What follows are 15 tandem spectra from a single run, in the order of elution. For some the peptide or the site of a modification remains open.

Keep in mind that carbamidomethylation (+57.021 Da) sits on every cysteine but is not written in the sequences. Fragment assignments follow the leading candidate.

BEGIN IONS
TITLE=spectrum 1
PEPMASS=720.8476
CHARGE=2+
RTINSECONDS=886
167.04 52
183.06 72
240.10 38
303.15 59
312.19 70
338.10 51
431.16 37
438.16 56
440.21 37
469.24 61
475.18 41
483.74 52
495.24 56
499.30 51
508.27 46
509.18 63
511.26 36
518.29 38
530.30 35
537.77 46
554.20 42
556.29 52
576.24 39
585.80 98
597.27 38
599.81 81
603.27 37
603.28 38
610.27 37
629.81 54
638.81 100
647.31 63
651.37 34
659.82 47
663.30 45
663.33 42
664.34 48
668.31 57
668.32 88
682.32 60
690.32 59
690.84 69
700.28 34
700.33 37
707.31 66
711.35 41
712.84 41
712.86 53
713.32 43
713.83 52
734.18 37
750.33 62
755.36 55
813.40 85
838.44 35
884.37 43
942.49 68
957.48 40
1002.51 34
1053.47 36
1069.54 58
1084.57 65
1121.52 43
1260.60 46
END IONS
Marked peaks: 303.15 (y2); 440.21 (y3); 603.27 (y4); 813.40 (y6); 1069.54 (y8); 663.33 (y10 2+); 838.44 (b7); 1121.52 (b9-NH3); 629.81 (b10-NH3 2+)
First choice: DQQQKPLYHHF - moderate, 70%

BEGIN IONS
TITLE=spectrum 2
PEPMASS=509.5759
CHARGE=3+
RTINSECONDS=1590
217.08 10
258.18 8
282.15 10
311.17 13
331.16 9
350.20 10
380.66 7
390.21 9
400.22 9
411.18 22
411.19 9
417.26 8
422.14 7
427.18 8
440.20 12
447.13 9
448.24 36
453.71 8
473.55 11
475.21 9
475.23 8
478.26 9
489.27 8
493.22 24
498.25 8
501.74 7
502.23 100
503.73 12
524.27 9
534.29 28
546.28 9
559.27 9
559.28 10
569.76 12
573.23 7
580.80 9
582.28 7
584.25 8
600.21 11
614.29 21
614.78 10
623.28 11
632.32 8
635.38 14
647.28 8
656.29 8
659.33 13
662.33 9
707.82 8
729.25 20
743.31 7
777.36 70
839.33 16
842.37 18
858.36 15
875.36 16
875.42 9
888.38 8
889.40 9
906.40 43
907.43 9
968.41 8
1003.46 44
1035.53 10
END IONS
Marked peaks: 662.33 (y5); 777.36 (y6); 906.40 (y7); 453.71 (y7 2+); 1003.46 (y8); 502.23 (y8 2+); 614.29 (y10 2+); 411.19 (b4); 524.27 (b5); 258.18 (y2-NH3); 888.38 (y7-H2O); 493.22 (y8-H2O 2+); 282.15 (b3-H2O); 600.21 (internal PEDEE); 729.25 (internal PEDEEE)
First choice: EGLE(-18.01)LPEDEEEKK - moderate, 80%; E(-18.01)GLELPEDEEEKK - very low, 5%

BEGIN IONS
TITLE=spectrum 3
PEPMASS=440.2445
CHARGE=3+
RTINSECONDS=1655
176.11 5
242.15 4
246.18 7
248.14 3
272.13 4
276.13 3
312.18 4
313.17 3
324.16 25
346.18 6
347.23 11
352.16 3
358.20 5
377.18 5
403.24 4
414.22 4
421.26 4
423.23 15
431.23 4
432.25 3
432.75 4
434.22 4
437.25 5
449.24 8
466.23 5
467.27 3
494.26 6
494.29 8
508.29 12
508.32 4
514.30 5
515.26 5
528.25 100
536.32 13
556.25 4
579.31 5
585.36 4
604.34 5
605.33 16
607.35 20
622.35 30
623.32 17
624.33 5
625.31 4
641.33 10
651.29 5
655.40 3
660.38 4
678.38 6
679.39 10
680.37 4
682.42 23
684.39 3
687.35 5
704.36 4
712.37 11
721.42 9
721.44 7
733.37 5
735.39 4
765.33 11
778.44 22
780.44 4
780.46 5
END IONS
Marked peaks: 346.18 (y3); 528.25 (y5); 641.33 (y6); 712.37 (y7); 324.16 (b3); 423.23 (b4); 536.32 (b5); 607.35 (b6); 678.38 (b7); 272.13 (y2-NH3); 660.38 (b7-H2O); 508.32 (a5); 437.25 (internal SHVL)
First choice: VSHVLAALQ(-17.03)AGNR - low, 60%; VSHVLAALQAGN(-17.03)R - very low, 15%

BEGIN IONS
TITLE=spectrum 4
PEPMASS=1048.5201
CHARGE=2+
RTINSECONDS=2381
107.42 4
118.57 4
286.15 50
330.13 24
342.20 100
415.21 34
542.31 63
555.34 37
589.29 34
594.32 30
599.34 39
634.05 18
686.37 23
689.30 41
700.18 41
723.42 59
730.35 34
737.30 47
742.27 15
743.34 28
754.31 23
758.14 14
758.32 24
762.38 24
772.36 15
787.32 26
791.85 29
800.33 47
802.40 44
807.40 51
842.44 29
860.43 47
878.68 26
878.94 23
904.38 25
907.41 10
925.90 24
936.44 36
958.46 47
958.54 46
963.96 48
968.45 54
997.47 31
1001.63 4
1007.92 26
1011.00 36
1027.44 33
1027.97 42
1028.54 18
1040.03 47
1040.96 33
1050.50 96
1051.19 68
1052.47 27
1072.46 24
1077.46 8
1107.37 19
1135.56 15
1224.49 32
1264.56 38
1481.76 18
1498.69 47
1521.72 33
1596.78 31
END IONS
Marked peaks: 589.29 (y6); 342.20 (b3); 599.34 (b6); 686.37 (b7); 860.43 (b9)
First choice: LIDLGSSSSTSSTASLSGNSPK - moderate, 70%

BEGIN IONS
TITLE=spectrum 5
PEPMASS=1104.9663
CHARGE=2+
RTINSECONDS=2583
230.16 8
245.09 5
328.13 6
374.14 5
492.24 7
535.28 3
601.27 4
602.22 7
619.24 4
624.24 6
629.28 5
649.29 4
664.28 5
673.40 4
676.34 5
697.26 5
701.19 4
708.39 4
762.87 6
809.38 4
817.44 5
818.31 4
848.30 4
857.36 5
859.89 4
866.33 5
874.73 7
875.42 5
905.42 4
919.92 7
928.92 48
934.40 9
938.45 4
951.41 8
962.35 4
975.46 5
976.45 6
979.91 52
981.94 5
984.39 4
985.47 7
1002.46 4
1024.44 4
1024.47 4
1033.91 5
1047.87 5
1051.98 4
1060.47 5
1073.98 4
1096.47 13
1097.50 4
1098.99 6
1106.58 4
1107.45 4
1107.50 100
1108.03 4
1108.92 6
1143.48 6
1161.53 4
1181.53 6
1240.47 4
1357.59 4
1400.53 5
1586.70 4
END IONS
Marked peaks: none made
First choice: unassigned

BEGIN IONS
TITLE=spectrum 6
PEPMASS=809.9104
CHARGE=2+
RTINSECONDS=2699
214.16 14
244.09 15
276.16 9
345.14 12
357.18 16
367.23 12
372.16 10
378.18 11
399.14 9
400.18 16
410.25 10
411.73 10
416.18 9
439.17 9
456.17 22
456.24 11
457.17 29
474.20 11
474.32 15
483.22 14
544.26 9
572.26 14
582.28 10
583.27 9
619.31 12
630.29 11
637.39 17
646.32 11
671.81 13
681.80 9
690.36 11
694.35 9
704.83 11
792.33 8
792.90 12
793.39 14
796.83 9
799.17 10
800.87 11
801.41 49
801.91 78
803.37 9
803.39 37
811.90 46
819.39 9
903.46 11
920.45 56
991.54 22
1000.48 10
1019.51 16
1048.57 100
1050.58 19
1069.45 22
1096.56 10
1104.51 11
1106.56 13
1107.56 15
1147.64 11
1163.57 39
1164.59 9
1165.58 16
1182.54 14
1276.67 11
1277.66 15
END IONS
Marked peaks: 378.18 (y3); 619.31 (y5); 690.36 (y6); 819.39 (y7); 920.45 (y8); 1019.51 (y9); 1106.56 (y10); 1163.57 (y11); 582.28 (y11 2+); 1276.67 (y12); 456.24 (b4); 1000.48 (b10); 694.35 (y13-NH3 2+); 583.27 (b6-NH3); 1096.56 (b11-NH3); 801.41 (p-NH3 2+); 357.18 (internal N(+0.98)QI); 801.91 (p-NH3 2+ iso1); 1107.56 (y10 iso1)
First choice: VN(+0.98)QIGSVTEAIQACK - high, 95%

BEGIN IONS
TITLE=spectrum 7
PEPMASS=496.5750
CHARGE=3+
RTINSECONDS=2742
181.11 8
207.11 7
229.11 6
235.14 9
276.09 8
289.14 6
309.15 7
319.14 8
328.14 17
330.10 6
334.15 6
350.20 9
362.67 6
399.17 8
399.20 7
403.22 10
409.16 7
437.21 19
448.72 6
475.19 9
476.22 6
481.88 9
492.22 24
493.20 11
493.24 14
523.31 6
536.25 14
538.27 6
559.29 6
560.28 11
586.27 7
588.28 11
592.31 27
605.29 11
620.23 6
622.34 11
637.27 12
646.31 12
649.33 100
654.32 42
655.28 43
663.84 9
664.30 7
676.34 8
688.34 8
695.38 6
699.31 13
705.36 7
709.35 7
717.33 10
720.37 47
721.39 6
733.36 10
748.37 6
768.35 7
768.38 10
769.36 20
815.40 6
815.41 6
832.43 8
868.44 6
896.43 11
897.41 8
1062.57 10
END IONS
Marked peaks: 493.24 (y4); 592.31 (y5); 649.33 (y6); 720.37 (y7); 655.28 (b5); 328.14 (b5 2+); 768.35 (b6); 896.43 (b8); 448.72 (b8 2+); 476.22 (y4-NH3); 409.16 (b3-H2O); 637.27 (b5-H2O); 319.14 (b5-H2O 2+); 605.29 (b11-H2O 2+); 437.21 (internal AHLD)
First choice: W(+31.99)AHLDIAGVMTNK - very low, 35%

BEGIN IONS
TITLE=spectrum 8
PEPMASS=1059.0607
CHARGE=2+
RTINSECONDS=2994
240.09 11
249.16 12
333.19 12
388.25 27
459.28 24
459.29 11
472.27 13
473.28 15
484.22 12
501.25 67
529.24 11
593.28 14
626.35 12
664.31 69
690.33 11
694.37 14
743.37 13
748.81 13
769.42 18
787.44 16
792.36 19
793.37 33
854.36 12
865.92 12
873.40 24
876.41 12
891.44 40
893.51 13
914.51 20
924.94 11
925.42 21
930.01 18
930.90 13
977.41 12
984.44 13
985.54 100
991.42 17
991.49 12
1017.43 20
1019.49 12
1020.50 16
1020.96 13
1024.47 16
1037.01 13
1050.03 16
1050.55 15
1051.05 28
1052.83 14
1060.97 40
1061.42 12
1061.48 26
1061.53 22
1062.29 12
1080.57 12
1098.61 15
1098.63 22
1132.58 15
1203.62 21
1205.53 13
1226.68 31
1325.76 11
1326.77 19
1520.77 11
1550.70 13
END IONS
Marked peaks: 388.25 (y3); 459.29 (y4); 914.51 (y8); 985.54 (y9); 1098.63 (y10); 1226.68 (y11); 1325.76 (y12); 501.25 (b4); 664.31 (b5); 792.36 (b6); 891.44 (b7); 1019.49 (b8); 1132.58 (b9); 1203.62 (b10); 769.42 (y7-NH3); 484.22 (b4-NH3); 1050.55 (p-NH3 2+); 1051.05 (p-NH3 2+ iso1)
First choice: MQQLYQVQLAQQQAALQK - very high, 99%

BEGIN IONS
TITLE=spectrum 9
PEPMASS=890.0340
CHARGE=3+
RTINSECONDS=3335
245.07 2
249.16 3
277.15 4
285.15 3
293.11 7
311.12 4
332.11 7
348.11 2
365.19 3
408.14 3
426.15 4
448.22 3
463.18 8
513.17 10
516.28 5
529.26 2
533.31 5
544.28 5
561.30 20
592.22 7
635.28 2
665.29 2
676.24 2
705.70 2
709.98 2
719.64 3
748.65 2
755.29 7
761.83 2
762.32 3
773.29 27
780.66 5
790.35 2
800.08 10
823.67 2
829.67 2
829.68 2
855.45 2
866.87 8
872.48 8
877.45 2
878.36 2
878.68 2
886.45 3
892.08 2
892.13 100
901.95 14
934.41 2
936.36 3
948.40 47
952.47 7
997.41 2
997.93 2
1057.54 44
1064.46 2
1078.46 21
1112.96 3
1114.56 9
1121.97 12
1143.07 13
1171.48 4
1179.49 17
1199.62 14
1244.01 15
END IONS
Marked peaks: 311.12 (y2); 426.15 (y3); 513.17 (y4); 676.24 (y5); 773.29 (y6); 936.36 (y7); 365.19 (b3); 790.35 (b6); 866.87 (b15 2+); 948.40 (b16 2+); 1078.46 (b18 2+); 1121.97 (b19 2+); 1179.49 (b20 2+); 1244.01 (b21 2+); 293.11 (y2-H2O); 408.14 (y3-H2O); 755.29 (y6-H2O); 1112.96 (b19-H2O 2+); 332.11 (internal SDE); 463.18 (internal PYSD); 592.22 (internal PYSDE); 635.28 (internal PNYPY)
First choice: NLHYFN(+0.98)SDSFASHPNYPYSDEY - moderate, 75%; N(+0.98)LHYFNSDSFASHPNYPYSDEY - very low, 5%; NLHYFNSDSFASHPN(+0.98)YPYSDEY - very low, 5%

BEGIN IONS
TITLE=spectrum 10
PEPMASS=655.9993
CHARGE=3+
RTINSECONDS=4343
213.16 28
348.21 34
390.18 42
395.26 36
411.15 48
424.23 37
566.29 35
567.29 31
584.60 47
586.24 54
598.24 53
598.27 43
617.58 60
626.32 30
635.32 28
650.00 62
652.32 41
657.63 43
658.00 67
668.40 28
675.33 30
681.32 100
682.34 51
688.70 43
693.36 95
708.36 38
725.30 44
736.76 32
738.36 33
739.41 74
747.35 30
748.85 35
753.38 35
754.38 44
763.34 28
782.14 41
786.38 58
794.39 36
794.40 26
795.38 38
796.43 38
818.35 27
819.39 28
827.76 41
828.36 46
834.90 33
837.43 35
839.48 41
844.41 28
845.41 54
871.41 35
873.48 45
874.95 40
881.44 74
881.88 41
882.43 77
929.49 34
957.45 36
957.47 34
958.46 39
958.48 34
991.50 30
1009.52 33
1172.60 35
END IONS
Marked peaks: 681.32 (y5); 794.40 (y6); 957.47 (y7); 566.29 (b5); 1009.52 (b10); 1172.60 (b11); 424.23 (b8-H2O 2+); 650.00 (p-H2O 3+)
First choice: DHLLSVSLSGYIN(+0.98)YLDR - low, 60%

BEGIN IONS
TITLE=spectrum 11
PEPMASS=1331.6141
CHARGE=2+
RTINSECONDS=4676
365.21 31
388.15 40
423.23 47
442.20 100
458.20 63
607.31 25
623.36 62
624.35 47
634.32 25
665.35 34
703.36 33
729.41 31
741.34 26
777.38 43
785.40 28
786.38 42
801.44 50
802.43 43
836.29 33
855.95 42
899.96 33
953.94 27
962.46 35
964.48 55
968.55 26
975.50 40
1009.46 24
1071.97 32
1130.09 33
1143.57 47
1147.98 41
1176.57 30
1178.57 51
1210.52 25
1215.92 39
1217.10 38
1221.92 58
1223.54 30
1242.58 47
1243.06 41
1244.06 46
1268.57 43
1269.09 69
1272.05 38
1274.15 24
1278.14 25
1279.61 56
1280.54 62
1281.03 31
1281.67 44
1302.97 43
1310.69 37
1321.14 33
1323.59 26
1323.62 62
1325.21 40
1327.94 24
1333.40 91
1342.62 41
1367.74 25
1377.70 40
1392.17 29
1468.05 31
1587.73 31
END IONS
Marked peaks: none made
First choice: no peptide assigned

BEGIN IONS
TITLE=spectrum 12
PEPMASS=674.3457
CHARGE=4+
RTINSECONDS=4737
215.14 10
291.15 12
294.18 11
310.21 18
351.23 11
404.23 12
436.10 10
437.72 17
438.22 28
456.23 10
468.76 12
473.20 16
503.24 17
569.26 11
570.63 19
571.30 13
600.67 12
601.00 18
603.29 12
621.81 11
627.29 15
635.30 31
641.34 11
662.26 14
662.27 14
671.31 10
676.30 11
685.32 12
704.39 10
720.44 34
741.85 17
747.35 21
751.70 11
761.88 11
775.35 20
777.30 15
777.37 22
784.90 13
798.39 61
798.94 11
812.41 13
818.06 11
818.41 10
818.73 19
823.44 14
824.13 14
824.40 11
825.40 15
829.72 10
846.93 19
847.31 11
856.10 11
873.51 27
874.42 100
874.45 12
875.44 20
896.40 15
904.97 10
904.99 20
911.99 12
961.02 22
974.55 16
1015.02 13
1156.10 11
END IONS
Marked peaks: 351.23 (y6 2+); 873.51 (y8); 974.55 (y9); 215.14 (b2); 825.40 (b7); 896.40 (b8); 310.21 (b3-H2O)
First choice: LTLVCESAPGPITMDLTGDLEALKK, carrying a sodium ion in place of a proton (+21.982 Da) at an undetermined site - low, 40%

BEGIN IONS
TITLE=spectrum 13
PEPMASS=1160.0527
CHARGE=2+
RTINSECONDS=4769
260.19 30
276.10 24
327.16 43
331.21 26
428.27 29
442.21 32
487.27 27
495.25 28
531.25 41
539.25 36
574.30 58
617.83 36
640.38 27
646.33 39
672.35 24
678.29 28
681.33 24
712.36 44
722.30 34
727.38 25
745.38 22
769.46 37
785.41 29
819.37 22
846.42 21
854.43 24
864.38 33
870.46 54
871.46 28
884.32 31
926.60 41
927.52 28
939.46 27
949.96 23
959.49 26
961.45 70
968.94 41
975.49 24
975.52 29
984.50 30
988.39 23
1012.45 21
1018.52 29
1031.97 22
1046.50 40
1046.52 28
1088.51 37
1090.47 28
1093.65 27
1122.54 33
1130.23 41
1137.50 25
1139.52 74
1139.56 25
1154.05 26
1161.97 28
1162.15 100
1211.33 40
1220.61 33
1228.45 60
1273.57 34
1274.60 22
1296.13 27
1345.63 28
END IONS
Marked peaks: 331.21 (y3); 1273.57 (y11); 276.10 (b3); 745.38 (b8); 846.42 (b9); 975.49 (b10); 1046.52 (b11); 727.38 (b8-H2O); 1018.52 (a11)
First choice: MGSLLAATTEAPGEYFFSDGVR - very low, 30%

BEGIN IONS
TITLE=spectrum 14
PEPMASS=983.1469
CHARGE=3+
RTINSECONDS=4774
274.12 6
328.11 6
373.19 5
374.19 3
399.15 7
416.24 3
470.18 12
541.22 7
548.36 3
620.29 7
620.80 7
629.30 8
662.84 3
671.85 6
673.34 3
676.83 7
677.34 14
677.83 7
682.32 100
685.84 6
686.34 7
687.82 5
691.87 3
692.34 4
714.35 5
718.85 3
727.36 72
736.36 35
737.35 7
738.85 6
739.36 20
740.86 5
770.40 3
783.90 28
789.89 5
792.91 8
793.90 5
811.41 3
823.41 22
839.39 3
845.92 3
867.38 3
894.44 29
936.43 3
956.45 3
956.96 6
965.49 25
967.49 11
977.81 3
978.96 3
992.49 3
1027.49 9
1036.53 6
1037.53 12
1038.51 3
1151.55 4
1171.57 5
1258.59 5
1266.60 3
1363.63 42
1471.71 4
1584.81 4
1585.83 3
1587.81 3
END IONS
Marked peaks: 548.36 (y4); 823.41 (y6); 894.44 (y7); 965.49 (y8); 1036.53 (y9); 1151.55 (y10); 1266.60 (y11); 1363.63 (y12); 682.32 (y12 2+); 738.85 (y13 2+); 845.92 (y15 2+); 274.12 (b3); 373.19 (b4); 839.39 (b8); 629.30 (b12 2+); 685.84 (b13 2+); 1471.71 (b14); 736.36 (b14 2+); 1584.81 (b15); 792.91 (b15 2+); 956.45 (b18 2+); 1027.49 (b20 2+); 620.29 (b12-H2O 2+); 676.83 (b13-H2O 2+); 727.36 (b14-H2O 2+); 783.90 (b15-H2O 2+); 811.41 (a8); 328.11 (internal PDD); 399.15 (internal PDDA); 470.18 (internal PDDAA); 541.22 (internal PDDAAA); 620.80 (b12-H2O 2+ iso1); 686.34 (b13 2+ iso1)
First choice: AMAVLTDHPYASLTLPDDAAADCLFLR - very high, 99%

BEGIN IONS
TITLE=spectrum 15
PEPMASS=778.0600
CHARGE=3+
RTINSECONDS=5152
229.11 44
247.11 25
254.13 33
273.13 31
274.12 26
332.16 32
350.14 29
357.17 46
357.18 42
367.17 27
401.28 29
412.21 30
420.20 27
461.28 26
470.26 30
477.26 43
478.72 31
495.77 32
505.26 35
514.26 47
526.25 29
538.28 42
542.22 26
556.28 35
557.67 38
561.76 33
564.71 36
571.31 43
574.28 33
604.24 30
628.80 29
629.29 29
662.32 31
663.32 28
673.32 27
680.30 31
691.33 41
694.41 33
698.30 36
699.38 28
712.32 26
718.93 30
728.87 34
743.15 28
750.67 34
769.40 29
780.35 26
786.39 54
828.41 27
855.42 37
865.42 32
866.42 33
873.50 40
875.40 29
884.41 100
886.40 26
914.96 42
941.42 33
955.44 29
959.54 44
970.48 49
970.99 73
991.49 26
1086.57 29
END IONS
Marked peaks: 538.28 (y4); 698.30 (y5); 884.41 (y7); 955.44 (y8); 728.87 (y12 2+); 970.99 (y17 2+); 505.26 (b4); 680.30 (y5-H2O); 780.35 (y6-NH3); 526.25 (y9-NH3 2+); 663.32 (y11-H2O 2+)
First choice: YDLLVSNAIQFLASVCERPH - high, 85%

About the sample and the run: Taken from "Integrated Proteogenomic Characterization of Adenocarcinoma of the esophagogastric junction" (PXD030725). Species of origin: Homo sapiens. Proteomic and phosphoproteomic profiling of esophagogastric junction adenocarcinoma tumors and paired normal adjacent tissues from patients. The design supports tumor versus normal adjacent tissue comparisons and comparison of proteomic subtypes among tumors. The sample: material: esophagogastric junction tissue. The digest was prepared with trypsin. Instrument = autoflex.